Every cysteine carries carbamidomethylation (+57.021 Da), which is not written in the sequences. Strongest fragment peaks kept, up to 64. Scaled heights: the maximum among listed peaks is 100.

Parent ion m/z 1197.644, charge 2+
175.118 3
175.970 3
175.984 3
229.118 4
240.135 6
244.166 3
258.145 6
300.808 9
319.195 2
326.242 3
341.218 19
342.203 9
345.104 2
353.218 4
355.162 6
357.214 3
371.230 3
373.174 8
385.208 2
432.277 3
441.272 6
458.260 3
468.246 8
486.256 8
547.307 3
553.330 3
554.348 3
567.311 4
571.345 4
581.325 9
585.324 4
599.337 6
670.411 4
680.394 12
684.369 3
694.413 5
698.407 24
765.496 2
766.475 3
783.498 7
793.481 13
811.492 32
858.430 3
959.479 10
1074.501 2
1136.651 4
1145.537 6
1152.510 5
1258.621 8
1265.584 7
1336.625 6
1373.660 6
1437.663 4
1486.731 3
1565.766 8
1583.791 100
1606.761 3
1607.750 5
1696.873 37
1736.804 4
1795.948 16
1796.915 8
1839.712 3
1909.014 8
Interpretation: EKDILVLPLDLADTSSHDIATK, probability 99%
Mods: none
Formula: C105H176N26O37
Intensity explained: 78%
Backbone bonds with an ion: 17 of 21
Order not fixed by the main ion series: E1-K2, A20-K22
Explained peaks: 229.118 int DI, 240.135 b2-H2O, 258.145 b2, 319.195 y3, 326.242 int ILV, 342.203 int DIL, 355.162 b3-H2O, 357.214 int KDI, 373.174 b3, 432.277 y4, 441.272 int DILV, 458.260 a4, 468.246 b4-H2O, 486.256 b4, 547.307 y5, 571.345 a5, 581.325 b5-H2O, 599.337 b5, 670.411 a6, 680.394 b6-H2O, 684.369 y6, 698.407 b6, 783.498 a7, 793.481 b7-H2O, 811.492 b7, 858.430 y8, 959.479 y9, 1074.501 y10, 1136.651 b10, 1145.537 y11, 1258.621 y12, 1373.660 y13, 1486.731 y14, 1565.766 y15-H2O, 1583.791 y15, 1696.873 y16, 1795.948 y17, 1909.014 y18

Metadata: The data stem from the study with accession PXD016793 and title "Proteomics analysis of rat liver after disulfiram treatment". The sample is from Rattus norvegicus. The digest was prepared with trypsin. Acquired on Q Exactive with HCD.